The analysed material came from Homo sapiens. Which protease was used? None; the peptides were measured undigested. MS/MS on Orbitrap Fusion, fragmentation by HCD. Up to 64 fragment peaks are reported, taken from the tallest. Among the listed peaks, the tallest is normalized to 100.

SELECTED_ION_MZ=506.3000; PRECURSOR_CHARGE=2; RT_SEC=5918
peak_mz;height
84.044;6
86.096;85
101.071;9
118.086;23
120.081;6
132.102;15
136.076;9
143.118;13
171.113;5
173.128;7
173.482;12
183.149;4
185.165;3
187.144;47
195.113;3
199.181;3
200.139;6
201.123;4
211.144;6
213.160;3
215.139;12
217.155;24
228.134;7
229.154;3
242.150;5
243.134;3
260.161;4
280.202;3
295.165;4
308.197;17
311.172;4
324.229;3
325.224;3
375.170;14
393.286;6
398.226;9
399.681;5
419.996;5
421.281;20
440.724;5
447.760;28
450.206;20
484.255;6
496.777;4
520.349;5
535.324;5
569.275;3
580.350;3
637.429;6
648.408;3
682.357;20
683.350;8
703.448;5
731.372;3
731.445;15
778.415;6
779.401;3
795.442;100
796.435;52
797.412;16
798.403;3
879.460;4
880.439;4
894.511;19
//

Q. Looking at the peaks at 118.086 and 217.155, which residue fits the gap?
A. gap=99.069; residue=valine (V); residue mass=99.068

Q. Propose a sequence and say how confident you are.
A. NLM[Oxidation]PPLLVV, confident, 99%

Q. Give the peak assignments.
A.
118.09 → y1
217.16 → y2
637.43 → y6
228.13 → b2
375.17 → b3
569.28 → b5
682.36 → b6
795.44 → b7
894.51 → b8
311.17 → b3-CH4SO
731.45 → b7-CH4SO
778.42 → b7-NH3
200.14 → a2
183.15 → int(PL-CO)
185.17 → int(LV-CO)
195.11 → int(PP)
211.14 → int(PL)
213.16 → int(LV)
308.20 → int(PPL)
324.23 → int(PLL)
421.28 → int(PPLL)
520.35 → int(PPLLV)
86.10 → L/I immonium